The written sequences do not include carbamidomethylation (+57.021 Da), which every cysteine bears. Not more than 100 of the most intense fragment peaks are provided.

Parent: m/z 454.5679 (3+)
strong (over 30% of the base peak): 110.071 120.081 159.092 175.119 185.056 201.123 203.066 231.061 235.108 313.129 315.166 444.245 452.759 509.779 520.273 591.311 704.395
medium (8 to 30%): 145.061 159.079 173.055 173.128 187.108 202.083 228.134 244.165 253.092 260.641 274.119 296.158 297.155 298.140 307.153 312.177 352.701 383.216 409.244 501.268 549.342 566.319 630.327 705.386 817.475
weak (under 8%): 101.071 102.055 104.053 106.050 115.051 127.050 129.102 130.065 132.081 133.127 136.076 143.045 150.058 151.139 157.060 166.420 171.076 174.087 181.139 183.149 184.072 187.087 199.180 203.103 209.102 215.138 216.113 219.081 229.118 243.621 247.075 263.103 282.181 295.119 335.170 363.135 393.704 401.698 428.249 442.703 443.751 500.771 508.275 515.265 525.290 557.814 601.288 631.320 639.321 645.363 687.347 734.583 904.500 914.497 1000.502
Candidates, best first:
* DDLNSLIAHAHR [almost certain, 99%]
Theoretical neutral mass: 1360.6848 Da; Mass error: -2.1 ppm; Share of listed intensity explained: 59%; Observed mass: 1360.682 Da
Labelled peaks: 175.12: y1, 312.18: y2, 383.22: y3, 520.27: y4, 260.64: y4++, 591.31: y5, 296.16: y5++, 704.40: y6, 352.70: y6++, 817.48: y7, 409.24: y7++, 904.50: y8, 452.76: y8++, 509.78: y9++, 566.32: y10++, 231.06: b2, 443.75: y8-H2O++, 444.25: y8-NH3++, 500.77: y9-H2O++, 501.27: y9-NH3++, 557.81: y10-NH3++, 203.07: a2, 173.13: SL-CO internal, 174.09: NS-CO internal, 184.07: NS-H2O internal, 201.12: SL internal, 202.08: NS internal, 209.10: AH internal, 228.13: LN internal, 229.12: DL internal, 297.16: LNS-H2O internal, 315.17: LNS internal, 428.25: LNSL internal, 110.07: imm. H

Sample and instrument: The sample under study is from Homo sapiens. The sample: strain: HCA2-hTert; material: primary fibroblasts; genotype: wild type; treatment: heavy SILAC labeling (13C6 Arg, 13C6 Lys); time: 4 days of labeling; medium: SILAC MEM with 15% dialyzed FBS; setting: confluent quiescent culture; fraction: 4. How were the ions fragmented? By HCD.